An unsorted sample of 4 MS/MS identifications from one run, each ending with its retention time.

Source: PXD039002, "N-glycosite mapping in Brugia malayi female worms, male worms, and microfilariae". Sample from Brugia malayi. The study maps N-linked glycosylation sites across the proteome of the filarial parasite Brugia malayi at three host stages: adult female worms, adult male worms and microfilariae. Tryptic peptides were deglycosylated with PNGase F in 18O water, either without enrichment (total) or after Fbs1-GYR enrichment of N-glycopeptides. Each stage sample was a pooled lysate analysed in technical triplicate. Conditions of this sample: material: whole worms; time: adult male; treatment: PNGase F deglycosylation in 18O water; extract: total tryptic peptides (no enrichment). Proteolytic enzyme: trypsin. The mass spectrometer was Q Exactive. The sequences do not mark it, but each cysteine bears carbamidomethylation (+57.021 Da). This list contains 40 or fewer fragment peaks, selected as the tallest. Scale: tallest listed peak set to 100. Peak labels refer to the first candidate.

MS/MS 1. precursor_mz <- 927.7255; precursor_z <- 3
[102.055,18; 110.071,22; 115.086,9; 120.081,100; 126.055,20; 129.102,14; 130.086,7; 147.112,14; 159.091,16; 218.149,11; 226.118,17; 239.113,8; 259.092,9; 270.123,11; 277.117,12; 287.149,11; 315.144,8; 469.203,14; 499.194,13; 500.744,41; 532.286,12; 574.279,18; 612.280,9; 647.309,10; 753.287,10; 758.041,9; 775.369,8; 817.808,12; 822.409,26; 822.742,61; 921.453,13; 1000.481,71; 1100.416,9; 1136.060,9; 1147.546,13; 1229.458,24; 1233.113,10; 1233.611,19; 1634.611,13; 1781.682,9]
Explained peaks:
* 147.112 = y1 +K
* 218.149 = y2 +A
* 532.286 = y4 +WQ
* 647.309 = y5 +D
* 775.369 = y6 +Q
* 1000.481 = y8 +PQ
* 500.744 = y8^2
* 1147.546 = y9 +F
* 574.279 = y9^2
* 499.194 = b4
* 612.280 = b5 +I
* 1100.416 = b9
* 1229.458 = b10 +E
* 753.287 = b12^2 +FE
* 1634.611 = b13 +E
* 817.808 = b13^2
* 1781.682 = b14 +F
* 129.102 = y1-18
* 130.086 = y1-17
* 226.118 = int(PQ)
* 239.113 = int(TH)
* 259.092 = int(EE)
* 277.117 = int(EF)
* 287.149 = int(WQ-28)
* 315.144 = int(WQ)
* 469.203 = int(PQQD)
* 102.055 = immonium E
* 110.071 = immonium H
* 120.081 = immonium F
* 159.091 = immonium W
Hits:
- METHIEEDDEFEEFPQQDWQAK - 99%
Recorded at 142.4 min

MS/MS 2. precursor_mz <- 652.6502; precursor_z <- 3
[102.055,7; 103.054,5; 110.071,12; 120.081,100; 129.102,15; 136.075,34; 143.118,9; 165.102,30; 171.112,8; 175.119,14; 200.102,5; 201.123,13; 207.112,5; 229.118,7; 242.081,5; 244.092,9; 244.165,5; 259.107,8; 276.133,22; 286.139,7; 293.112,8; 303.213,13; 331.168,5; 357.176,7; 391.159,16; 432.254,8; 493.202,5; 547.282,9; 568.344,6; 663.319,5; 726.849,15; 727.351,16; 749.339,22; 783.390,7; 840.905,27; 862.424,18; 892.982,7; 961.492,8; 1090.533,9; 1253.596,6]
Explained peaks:
* 175.119 = y1 +R
* 303.213 = y2 +K
* 432.254 = y3 +E
* 547.282 = y4 +D
* 749.339 = y6 +SD
* 862.424 = y7 +L
* 961.492 = y8 +V
* 1090.533 = y9 +E
* 1253.596 = y10 +Y
* 726.849 = y13^2 +GAA
* 783.390 = y14^2 +I
* 840.905 = y15^2 +D
* 276.133 = b2 +FQ
* 391.159 = b3 +D
* 259.107 = b2-17
* 143.118 = int(IG-28)
* 171.112 = int(IG)
* 200.102 = int(GAA)
* 201.123 = int(LS)
* 229.118 = int(DI)
* 244.092 = int(QD)
* 286.139 = int(DIG)
* 293.112 = int(YE)
* 357.176 = int(QDI)
* 102.055 = immonium E
* 120.081 = immonium F
* 136.075 = immonium Y
* 727.351 = y13^2 13C
Hits:
- FQDIGAAYEVLSDDEKR - 99%
Recorded at 148.5 min

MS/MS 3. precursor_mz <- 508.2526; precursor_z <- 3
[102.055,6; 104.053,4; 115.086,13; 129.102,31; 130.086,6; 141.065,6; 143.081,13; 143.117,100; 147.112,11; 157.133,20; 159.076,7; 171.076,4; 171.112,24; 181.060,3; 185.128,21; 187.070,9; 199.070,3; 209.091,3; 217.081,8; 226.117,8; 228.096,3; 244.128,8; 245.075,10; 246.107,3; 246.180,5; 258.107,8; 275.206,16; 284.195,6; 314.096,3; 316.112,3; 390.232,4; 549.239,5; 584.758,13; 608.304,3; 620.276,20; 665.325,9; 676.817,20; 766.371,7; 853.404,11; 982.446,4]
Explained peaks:
* 147.112 = y1 +K
* 275.206 = y2 +K
* 390.232 = y3 +D
* 608.304 = y5 +SM
* 665.325 = y6 +G
* 766.371 = y7 +T
* 853.404 = y8 +S
* 982.446 = y9 +E
* 549.239 = y10^2 +D
* 584.758 = y11^2 +A
* 620.276 = y12^2 +A
* 676.817 = y13^2 +L
* 171.112 = b2 +GI
* 284.195 = b3 +L
* 129.102 = y1-18
* 130.086 = y1-17
* 143.117 = a2
* 115.086 = int(AA-28)
* 141.065 = int(TG-18)
* 143.081 = int(AA)
* 157.133 = int(LA-28)
* 159.076 = int(TG)
* 185.128 = int(LA)
* 187.070 = int(AD)
* 199.070 = int(ES-18)
* 217.081 = int(ES)
* 228.096 = int(STG-18)
* 244.128 = int(DK)
* 245.075 = int(DE)
* 246.107 = int(STG)
* 258.107 = int(AAD)
* 316.112 = int(ADE)
* 102.055 = immonium E
* 104.053 = immonium M
Hits:
- GILAADESTGSMDKK - 99%
Recorded at 135.4 min

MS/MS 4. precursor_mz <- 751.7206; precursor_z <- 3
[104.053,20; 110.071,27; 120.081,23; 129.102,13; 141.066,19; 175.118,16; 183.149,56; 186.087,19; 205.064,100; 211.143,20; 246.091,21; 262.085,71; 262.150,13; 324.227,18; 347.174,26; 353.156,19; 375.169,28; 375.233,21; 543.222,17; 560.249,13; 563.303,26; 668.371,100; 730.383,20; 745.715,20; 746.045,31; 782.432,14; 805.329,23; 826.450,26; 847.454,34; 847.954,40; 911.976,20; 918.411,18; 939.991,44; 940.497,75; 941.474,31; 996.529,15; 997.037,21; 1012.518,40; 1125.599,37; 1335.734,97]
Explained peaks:
* 175.118 = y1 +R
* 262.150 = y2 +S
* 375.233 = y3 +I
* 826.450 = y7
* 941.474 = y8 +D
* 1012.518 = y9 +A
* 1125.599 = y10 +L
* 563.303 = y10^2
* 1335.734 = y12 +PI
* 668.371 = y12^2
* 847.454 = y15^2 +MNI
* 939.991 = y17^2 +GQ
* 996.529 = y18^2 +L
* 205.064 = b2 +M[Oxidation]G
* 262.085 = b3 +G
* 375.169 = b4 +L
* 560.249 = b6 +GQ
* 805.329 = b8 +MN
* 918.411 = b9 +I
* 141.066 = b2-64
* 543.222 = b6-17
* 347.174 = a4
* 730.383 = precursor-64^3
* 745.715 = precursor-18^3
* 746.045 = precursor-17^3
* 183.149 = int(IP-28)
* 186.087 = int(GQ)
* 211.143 = int(IP)
* 246.091 = int(MN)
* 324.227 = int(IPI)
* 353.156 = int(TNH)
* 104.053 = immonium M
* 110.071 = immonium H
* 847.954 = y15^2 13C
* 940.497 = y17^2 13C
* 997.037 = y18^2 13C
Hits:
- M[Oxidation]GGLGQMNIPILADTNHVISR - 99%
Recorded at 159.2 min